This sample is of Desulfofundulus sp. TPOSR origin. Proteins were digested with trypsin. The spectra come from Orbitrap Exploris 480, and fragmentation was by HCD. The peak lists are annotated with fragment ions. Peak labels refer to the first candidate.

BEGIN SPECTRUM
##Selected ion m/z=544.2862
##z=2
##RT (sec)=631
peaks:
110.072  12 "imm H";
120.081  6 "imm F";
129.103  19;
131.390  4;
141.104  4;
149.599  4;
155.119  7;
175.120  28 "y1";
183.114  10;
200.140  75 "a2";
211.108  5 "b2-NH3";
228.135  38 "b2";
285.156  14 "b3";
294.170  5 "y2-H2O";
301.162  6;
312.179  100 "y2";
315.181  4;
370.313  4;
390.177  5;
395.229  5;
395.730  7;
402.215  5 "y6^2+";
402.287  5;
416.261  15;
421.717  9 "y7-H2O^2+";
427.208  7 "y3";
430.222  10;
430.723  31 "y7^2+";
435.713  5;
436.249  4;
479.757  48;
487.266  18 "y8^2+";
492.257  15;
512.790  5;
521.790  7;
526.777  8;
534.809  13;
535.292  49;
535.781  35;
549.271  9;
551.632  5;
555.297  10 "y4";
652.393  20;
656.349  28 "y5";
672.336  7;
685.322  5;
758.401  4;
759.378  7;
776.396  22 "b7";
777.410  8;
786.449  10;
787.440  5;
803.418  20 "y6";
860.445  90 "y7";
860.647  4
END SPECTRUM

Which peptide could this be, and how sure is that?
1) NLGFTKDHR	0.99

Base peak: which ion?
The annotation at m/z 312.179 is y2, which stands for the last 2 residues (HR), charge 1+.

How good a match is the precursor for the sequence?
Error +0.7 ppm vs. calculated m/z 544.2858.

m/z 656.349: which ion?
Assignment for m/z 656.349: y5, i.e. the last 5 residues (TKDHR), charge 1+.

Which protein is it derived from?
Uncharacterized protein (SAMN02745219_03079, A0A1M6L7X1, Desulfofundulus thermosubterraneus), residues 291 to 299.